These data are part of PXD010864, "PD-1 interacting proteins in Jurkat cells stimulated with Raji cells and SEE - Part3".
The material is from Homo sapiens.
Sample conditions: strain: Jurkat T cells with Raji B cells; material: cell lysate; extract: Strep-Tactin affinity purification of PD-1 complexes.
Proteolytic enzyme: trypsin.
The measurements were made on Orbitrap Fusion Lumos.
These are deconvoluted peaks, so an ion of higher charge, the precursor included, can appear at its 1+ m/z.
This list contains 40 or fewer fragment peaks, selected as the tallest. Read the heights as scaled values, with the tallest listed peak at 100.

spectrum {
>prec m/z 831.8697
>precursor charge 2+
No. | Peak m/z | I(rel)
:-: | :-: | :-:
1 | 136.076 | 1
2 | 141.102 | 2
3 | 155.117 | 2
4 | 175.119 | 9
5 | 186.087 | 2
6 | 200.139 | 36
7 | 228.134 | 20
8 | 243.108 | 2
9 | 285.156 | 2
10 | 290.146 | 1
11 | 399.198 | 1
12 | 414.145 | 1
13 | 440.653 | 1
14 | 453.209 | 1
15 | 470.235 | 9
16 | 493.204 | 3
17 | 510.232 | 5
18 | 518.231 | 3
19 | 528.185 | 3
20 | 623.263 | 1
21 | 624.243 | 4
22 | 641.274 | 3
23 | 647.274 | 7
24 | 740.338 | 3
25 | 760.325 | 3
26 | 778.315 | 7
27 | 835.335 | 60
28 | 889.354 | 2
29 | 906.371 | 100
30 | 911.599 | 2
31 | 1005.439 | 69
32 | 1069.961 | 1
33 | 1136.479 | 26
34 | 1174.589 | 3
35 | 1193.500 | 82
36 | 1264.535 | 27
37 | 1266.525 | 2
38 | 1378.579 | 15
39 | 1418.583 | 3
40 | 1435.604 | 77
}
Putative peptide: NIGNAGMVAGMENNDR
Conf.: 99%
Modified residues: none
Elemental formula: C64H107N23O25S2
Calculated mass: 1661.7250 Da
Share of listed intensity explained: 95%
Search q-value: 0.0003
Species: Homo sapiens
Neutral mass: 1661.725 Da
Order not fixed by the main ion series: N1-I2
Assignments: 175.12 = y1, 186.09 = NA internal, 200.14 = a2, 228.13 = b2, 243.11 = GNA internal, 285.16 = b3, 290.15 = y2, 399.20 = b4, 453.21 = b5-NH3, 470.24 = b5, 510.23 = b6-NH3, 518.23 = y4, 641.27 = b7-NH3, 647.27 = y5, 740.34 = b8-NH3, 778.32 = y6, 835.34 = y7, 889.35 = y8-NH3, 906.37 = y8, 1005.44 = y9, 1136.48 = y10, 1193.50 = y11, 1264.54 = y12, 1378.58 = y13, 1418.58 = y14-NH3, 1435.60 = y14